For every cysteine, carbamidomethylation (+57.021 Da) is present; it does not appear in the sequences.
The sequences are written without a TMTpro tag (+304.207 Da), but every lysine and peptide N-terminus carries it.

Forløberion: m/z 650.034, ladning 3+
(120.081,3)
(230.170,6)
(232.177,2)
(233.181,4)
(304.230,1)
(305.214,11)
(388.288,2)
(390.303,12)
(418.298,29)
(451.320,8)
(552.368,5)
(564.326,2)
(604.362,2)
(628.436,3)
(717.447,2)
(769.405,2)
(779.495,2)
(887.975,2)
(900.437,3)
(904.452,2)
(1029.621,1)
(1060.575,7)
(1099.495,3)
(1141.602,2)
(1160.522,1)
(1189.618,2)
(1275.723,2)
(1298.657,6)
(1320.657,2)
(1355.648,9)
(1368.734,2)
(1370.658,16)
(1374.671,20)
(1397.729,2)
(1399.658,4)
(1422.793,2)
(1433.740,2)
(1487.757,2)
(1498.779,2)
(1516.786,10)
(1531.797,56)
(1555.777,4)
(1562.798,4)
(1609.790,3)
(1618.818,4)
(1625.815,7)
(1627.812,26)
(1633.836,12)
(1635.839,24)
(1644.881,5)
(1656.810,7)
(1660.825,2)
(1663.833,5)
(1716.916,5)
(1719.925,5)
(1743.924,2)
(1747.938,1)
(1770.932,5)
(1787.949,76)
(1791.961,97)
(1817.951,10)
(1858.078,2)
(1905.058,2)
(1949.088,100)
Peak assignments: 305.214 is tag ion | 390.303 is a1 | 418.298 is b1 | 451.320 is y1 | 552.368 is y2 | 628.436 is b3 | 779.495 is y4 | 1189.618 is y7 | 1320.657 is y8 | 1433.740 is y9
Top candidate: LPLMECVQVTK + a sodium ion in place of a proton (+21.982 Da) (site open) 0.40
Measured neutral mass: 1947.080 Da

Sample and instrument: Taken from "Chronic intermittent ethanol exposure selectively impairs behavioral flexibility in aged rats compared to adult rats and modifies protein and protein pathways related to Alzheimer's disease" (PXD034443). The specimen is from Rattus norvegicus. Conditions of this sample: material: hippocampus; time: aged (70 weeks old at start); tmt mix: ethanol gavage and water gavage rats; fraction: 15. The protease used was trypsin. Acquisition was done on Q Exactive HF.